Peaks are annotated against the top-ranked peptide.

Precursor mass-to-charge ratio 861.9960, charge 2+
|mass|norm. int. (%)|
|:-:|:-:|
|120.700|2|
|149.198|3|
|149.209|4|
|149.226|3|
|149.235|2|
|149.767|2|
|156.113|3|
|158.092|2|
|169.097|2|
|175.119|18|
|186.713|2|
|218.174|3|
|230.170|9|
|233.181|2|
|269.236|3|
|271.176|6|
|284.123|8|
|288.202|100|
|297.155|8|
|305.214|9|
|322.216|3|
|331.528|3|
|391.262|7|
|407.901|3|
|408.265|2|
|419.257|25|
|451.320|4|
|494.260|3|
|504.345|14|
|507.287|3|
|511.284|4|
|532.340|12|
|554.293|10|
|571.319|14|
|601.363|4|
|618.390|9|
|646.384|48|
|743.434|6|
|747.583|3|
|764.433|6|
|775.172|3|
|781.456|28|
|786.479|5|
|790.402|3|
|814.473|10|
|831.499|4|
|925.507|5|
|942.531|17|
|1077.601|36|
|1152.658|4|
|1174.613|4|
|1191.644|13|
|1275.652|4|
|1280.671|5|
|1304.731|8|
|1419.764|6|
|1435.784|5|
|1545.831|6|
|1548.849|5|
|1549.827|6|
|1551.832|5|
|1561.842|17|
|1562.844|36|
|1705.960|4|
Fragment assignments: 175.119 is y1 +R, 288.202 is y2 +L, 571.319 is y5 +PAD, 781.456 is y7 +PL, 1077.601 is y10 +PAQ, 1191.644 is y11 +N, 1304.731 is y12 +L, 419.257 is b1 +[TMTpro]-N, 532.340 is b2 +L, 646.384 is b3 +N, 743.434 is b4 +P, 814.473 is b5 +A, 942.531 is b6 +Q, 1152.658 is b8 +PL, 1435.784 is b11 +PAD, 158.092 is y1-17, 271.176 is y2-17, 554.293 is y5-17, 764.433 is y7-17, 1174.613 is y11-17, 925.507 is b6-17, 391.262 is a1, 504.345 is a2, 618.390 is a3, 786.479 is a5, 169.097 is internal PA, 284.123 is internal PAD, 297.155 is internal PAQ, 494.260 is internal PLPAD, 305.214 is whole tag
Possible peptides:
1. [TMTpro]-NLNPAQPLPADLR [high]
Modified residues: a TMTpro tag on the N-terminus | Theoretical neutral mass: 1721.9749 Da | Precursor mass error: +1.5 ppm | Bonds covered: 9 of 12 | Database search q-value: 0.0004 | Source protein: Immunoglobulin-like domain-containing receptor 1 (Ildr1, Q8CBR1) | Location: 294-306 | Order not fixed by the main ion series: P7-L8, P9-D11

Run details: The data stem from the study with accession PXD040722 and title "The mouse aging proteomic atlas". The sample comes from Mus musculus. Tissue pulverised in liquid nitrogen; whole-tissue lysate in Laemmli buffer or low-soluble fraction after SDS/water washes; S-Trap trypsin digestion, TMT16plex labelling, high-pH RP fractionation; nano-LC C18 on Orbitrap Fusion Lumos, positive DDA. Experimental condition: strain: C57BL/6J; genotype: wild type; mixed in run: ages 6, 15, 24 and 30 months. Protease for the digest: trypsin. Spectrometer: Orbitrap Fusion Lumos.